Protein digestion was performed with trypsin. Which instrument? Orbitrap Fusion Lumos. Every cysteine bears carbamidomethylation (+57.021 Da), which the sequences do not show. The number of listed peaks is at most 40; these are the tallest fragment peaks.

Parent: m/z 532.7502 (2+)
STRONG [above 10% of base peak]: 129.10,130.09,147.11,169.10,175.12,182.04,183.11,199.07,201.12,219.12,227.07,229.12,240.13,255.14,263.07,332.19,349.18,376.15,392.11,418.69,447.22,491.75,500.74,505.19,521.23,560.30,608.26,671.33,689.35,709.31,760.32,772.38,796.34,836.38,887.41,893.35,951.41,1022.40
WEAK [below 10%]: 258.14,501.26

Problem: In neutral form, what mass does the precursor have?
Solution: Mass (neutral) 1063.486 Da, computed as (m/z − 1.00728) × 2.

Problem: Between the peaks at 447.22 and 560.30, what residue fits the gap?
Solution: Subtraction gives 113.08, which matches the residue mass of leucine or isoleucine (L/I) (113.08).

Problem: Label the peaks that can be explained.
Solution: y8-CH4SO at 887.41; y8 at 951.41; y7-CH4SO at 772.38; y1-H2O at 129.10; y6 at 689.35; y3 at 332.19; y7 at 836.38; y4 at 447.22; y5 at 560.30; a2 at 201.12; b2 at 229.12; y1 at 147.11; b4 at 505.19; internal DM(+15.99)E at 392.11; b3 at 376.15; internal DM(+15.99) at 263.07; y1-NH3 at 130.09; y7²⁺ at 418.69; y6-H2O at 671.33; y2-NH3 at 258.14

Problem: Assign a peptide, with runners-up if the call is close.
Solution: LDM(+15.99)EIDGQK
Est. probability: 99%
Could also be: -

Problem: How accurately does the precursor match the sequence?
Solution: Calculation gives m/z 532.7501, hence an error of +0.3 ppm.

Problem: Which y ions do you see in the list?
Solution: y1, y3, y4, y5, y6, y7 and y8.

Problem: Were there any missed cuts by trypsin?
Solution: No missed sites.